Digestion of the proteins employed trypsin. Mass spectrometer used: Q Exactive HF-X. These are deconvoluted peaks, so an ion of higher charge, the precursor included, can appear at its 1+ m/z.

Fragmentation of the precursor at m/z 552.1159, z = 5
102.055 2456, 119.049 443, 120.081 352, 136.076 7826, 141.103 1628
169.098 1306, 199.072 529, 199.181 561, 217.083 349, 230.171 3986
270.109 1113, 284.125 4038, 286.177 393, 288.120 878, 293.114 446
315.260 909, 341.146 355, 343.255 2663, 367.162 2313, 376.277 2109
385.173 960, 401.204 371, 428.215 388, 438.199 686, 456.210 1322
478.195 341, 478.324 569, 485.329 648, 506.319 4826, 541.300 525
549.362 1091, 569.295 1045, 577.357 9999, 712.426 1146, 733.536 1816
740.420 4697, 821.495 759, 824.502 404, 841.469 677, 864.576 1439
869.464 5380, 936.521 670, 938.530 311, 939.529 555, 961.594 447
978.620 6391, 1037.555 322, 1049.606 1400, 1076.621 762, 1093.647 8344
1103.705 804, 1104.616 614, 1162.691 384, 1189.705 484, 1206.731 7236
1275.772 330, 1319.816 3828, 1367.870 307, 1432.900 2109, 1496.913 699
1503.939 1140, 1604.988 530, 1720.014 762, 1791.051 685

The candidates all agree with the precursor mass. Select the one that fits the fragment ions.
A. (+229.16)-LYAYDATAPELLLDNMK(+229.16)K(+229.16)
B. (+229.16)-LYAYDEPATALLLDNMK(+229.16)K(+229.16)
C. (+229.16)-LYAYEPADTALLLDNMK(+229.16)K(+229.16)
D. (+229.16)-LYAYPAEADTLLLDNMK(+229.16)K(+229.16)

Selected: C, (+229.16)-LYAYEPADTALLLDNMK(+229.16)K(+229.16). The counts of b and y ions that match are 12 for A, 14 for B, 18 for C and 14 for D.

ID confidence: 0.99
Matched peaks:
ion	m/z
imm(E)	102.055
imm(Y)	136.076
int. PA-CO	141.103
int. PA	169.098
int. DT-H2O	199.072
int. DT	217.083
whole tag	230.171
int. ADT-H2O	270.109
int. PAD	284.125
int. TAL	286.177
int. ADT	288.120
int. YE	293.114
a(1)	315.260
b(1)	343.255
y(1)	376.277
int. PADT	385.173
int. DTAL	401.204
int. PADTA	456.210
a(2)	478.324
b(2)	506.319
a(3)	549.362
int. PADTAL	569.295
b(3)	577.357
a(4)	712.426
y(2)	733.536
b(4)	740.420
a(5)	841.469
y(3)	864.576
b(5)	869.464
y(4)-NH3	961.594
y(4)	978.620
b(7)	1037.555
y(5)-NH3	1076.621
y(5)	1093.647
y(6)-NH3	1189.705
y(6)	1206.731
y(7)	1319.816
y(8)	1432.900
y(9)	1503.939
y(10)	1604.988
y(11)	1720.014
y(12)	1791.051